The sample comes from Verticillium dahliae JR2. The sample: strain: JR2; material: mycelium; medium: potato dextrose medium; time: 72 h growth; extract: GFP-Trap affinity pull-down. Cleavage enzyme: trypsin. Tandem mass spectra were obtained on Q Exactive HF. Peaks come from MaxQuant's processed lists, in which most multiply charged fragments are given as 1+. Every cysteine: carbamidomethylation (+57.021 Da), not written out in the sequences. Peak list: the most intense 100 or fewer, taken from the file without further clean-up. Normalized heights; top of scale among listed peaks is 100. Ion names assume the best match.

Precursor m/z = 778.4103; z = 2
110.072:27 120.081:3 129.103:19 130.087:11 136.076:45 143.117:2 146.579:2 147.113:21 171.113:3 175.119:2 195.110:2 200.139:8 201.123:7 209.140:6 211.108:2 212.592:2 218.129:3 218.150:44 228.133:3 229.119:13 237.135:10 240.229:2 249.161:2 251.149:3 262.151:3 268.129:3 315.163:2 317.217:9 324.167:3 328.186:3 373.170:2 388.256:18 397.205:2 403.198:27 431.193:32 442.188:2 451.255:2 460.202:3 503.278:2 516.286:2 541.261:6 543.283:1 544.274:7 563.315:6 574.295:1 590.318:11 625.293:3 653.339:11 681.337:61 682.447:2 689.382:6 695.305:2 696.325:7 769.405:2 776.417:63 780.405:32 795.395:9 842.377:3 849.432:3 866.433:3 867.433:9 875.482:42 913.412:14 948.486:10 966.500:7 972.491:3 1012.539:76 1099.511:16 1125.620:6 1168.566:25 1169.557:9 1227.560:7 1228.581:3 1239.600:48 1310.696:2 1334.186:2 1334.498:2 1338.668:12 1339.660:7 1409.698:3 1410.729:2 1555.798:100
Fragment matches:
m/z 110.072: immonium H
m/z 129.103: y1-H2O
m/z 130.087: y1-NH3
m/z 136.076: immonium Y
m/z 143.117: AV-CO internal
m/z 147.113: y1
m/z 171.113: AV internal
m/z 200.139: y2-H2O
m/z 201.123: y2-NH3
m/z 209.140: HV-CO internal
m/z 211.108: b2
m/z 218.150: y2
m/z 237.135: HV internal
m/z 251.149: IH internal
m/z 268.129: b3
m/z 317.217: y3
m/z 324.167: HVS internal
m/z 373.170: VSDA internal
m/z 388.256: y4
m/z 403.198: a4
m/z 431.193: b4
m/z 503.278: y5
m/z 544.274: b5
m/z 563.315: y11^2+
m/z 590.318: y6
m/z 653.339: a6
m/z 681.337: b6
m/z 689.382: y7
m/z 769.405: precursor-H2O^2+
m/z 776.417: y8
m/z 780.405: b7
m/z 849.432: b8-H2O
m/z 867.433: b8
m/z 875.482: y9
m/z 948.486: b9-H2O
m/z 966.500: b9
m/z 1012.539: y10
m/z 1125.620: y11
m/z 1168.566: b11
m/z 1239.600: b12
m/z 1338.668: b13
m/z 1409.698: b14
Suggested sequence: IN[Ammonia-loss]GYIHVSVSDAVAK [favoured, 65%]
Observed mass: 1554.806 Da